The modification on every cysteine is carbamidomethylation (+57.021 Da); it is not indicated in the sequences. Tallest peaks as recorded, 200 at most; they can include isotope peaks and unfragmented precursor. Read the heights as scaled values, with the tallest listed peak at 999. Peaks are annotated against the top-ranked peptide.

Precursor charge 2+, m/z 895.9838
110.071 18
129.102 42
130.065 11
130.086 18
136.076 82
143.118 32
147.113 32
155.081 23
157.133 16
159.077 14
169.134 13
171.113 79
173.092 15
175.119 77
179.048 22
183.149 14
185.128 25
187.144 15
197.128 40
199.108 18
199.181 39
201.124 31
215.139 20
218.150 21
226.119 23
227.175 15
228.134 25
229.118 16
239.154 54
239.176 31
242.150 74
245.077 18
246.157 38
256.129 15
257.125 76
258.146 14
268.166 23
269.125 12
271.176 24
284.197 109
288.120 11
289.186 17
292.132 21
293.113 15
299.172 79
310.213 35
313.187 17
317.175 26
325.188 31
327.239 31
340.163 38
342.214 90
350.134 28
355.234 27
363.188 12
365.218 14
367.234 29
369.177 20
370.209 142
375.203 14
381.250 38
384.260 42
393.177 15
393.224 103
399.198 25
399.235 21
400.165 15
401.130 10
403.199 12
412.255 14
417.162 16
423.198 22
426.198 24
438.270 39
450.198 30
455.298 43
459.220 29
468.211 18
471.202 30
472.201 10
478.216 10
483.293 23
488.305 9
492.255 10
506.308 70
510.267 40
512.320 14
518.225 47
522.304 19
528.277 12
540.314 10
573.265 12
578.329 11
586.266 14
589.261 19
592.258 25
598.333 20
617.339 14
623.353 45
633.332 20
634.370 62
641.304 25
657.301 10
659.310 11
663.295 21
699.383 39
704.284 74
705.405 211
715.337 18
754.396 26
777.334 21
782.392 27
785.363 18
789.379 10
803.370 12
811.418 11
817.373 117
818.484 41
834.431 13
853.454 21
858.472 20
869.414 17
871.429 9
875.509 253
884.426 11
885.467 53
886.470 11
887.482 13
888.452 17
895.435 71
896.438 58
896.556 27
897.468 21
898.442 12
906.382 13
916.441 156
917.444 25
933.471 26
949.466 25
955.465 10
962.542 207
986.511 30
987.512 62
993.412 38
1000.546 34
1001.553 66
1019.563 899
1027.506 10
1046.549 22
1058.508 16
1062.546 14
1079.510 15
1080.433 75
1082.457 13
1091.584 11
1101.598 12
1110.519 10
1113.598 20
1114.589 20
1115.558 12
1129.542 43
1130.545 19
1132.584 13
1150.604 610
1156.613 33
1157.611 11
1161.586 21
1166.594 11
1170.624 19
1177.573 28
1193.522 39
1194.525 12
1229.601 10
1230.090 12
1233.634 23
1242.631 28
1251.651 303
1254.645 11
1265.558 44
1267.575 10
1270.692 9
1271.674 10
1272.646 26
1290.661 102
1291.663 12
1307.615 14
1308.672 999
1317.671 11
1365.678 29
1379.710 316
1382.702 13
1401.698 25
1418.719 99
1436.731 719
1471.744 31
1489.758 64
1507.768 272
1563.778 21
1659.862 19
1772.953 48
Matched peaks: 175.119 y1 +R, 246.157 y2 +A, 393.224 y3 +F, 506.308 y4 +I, 634.370 y5 +Q, 705.405 y6 +A, 818.484 y7 +I, 875.509 y8 +G, 962.542 y9 +S, 1019.563 y10 +G, 1150.604 y11 +M, 1251.651 y12 +T, 1308.672 y13 +G, 1379.710 y14 +A, 1436.731 y15 +G, 1507.768 y16 +A, 171.113 b2 +IG, 284.197 b3 +I, 355.234 b4 +A, 412.255 b5 +G, 483.293 b6 +A, 540.314 b7 +G, 617.339 y5-NH3, 1001.553 y10-H2O, 1132.584 y11-H2O, 1233.634 y12-H2O, 1290.661 y13-H2O, 1418.719 y15-H2O, 1489.758 y16-H2O, 1659.862 y18-H2O, 522.304 b7-H2O, 623.353 b8-H2O, 811.418 b10-H2O, 898.442 b11-H2O, 955.465 b12-H2O, 143.118 a2, 327.239 a4, 384.260 a5, 455.298 a6, 512.320 a7, 157.133 int. IA-CO, 159.077 int. GT, 185.128 int. IA, 242.150 int. QI, 257.125 int. AGAG, 258.146 int. SGI, 299.172 int. GIAG, 313.187 int. IAQ, 370.209 int. GIAQ, 1291.663 y13-H2O isotope
Sequence: IGIAGAGTMGSGIAQIFAR
Match confidence: almost certain
Mods: none; Theoretical neutral mass: 1789.9509 Da; Error: +1.2 ppm; Cleavages seen: 17 of 18; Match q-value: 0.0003; Residues the ladder does not order: I1-G2
Likely interfering peptide: TADEMIAYYEDLVEK/2 at m/z 895.41, with 147.113 y1, 173.092 b2, 288.120 b3, 417.162 b4, 488.305 y4, 895.435 y7, 1058.508 y8, 1129.542 y9, 1242.631 y10

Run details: Digestion of the proteins employed trypsin. The instrument used was Orbitrap Exploris 480.